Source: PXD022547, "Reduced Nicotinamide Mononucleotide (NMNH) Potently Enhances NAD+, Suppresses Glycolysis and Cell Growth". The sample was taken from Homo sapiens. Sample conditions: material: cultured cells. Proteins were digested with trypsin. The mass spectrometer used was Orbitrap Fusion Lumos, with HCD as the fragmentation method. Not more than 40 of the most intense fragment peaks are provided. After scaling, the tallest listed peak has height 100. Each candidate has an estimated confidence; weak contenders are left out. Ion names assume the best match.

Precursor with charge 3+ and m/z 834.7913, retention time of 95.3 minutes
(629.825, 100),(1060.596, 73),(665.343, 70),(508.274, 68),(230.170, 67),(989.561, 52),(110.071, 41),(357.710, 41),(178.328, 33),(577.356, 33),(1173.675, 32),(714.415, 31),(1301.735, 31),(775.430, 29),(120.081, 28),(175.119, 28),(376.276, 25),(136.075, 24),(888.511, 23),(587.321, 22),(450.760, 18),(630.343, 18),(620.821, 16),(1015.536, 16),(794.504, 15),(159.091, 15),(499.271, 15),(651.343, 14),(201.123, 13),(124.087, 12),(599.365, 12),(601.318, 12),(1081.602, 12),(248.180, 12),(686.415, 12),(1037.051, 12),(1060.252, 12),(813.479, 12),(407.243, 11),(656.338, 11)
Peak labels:
imm. H 110.071
imm. F 120.081
imm. W 159.091
y1 175.119
int(VT) 201.123
whole tag 230.170
b4++ 357.710
b5++ 407.243
b6++ 450.760
b7-H2O++ 499.271
b7++ 508.274
b3 577.356
b8++ 601.318
b9-H2O++ 620.821
b9++ 629.825
b10-H2O++ 656.338
b10++ 665.343
a4 686.415
b4 714.415
y7 775.430
b5 813.479
y8 888.511
y9 989.561
b7 1015.536
y10 1060.596
y11 1173.675
y13 1301.735
Peptide call: [TMT6plex]-FVTHVSDWGALATISTLEAVR, probability 99%
Precursor mass error: +1.6 ppm; Share of listed intensity explained: 80%; Backbone bonds with an ion: 13 of 20; Protein: Protein CREG1 (CREG1, O75629); Taxon: Homo sapiens; Precursor neutral mass: 2501.352 Da; Order not shown by the fragments: F1-T3, S15-V20